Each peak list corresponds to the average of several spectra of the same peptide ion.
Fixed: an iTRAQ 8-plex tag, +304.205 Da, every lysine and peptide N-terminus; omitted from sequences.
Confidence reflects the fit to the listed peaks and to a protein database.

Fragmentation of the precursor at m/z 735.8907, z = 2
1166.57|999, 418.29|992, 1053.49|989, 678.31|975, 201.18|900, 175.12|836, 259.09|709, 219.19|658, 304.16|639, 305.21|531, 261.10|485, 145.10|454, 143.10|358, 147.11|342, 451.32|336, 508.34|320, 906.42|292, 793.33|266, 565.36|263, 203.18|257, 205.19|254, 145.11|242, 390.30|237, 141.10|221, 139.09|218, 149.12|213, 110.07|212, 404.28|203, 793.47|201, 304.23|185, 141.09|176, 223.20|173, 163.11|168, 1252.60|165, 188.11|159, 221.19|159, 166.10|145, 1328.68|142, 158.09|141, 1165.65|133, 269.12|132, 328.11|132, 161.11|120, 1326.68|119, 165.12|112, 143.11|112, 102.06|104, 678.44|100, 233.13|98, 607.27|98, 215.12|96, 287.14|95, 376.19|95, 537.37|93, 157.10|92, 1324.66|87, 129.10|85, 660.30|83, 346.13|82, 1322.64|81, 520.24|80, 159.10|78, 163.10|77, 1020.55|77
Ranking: {"IFLDASSEER": 0.99}
Mods: only the fixed ones | Molecular formula: C57[13C]7H103N16[15N]O22 | Monoisotopic mass: 1469.7669 Da | Matched intensity: 41% | From protein: Cytidylate kinase (cmk, P0A6I0) | Organism: Escherichia coli
Labelled peaks: 102.06 -> imm E, 158.09 -> y1-NH3, 175.12 -> y1, 287.14 -> y2-NH3, 304.16 -> y2, 305.21 -> whole tag, 328.11 -> internal SEE-H2O, 346.13 -> internal SEE, 376.19 -> internal FLD, 390.30 -> a1, 418.29 -> b1, 520.24 -> y4, 537.37 -> a2, 565.36 -> b2, 607.27 -> y5, 660.30 -> y6-H2O, 678.31 -> y6, 793.33 -> y7, 793.47 -> b4, 906.42 -> y8, 1053.49 -> y9

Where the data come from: The biological source of the sample is Escherichia coli. Fragmentation was done with HCD.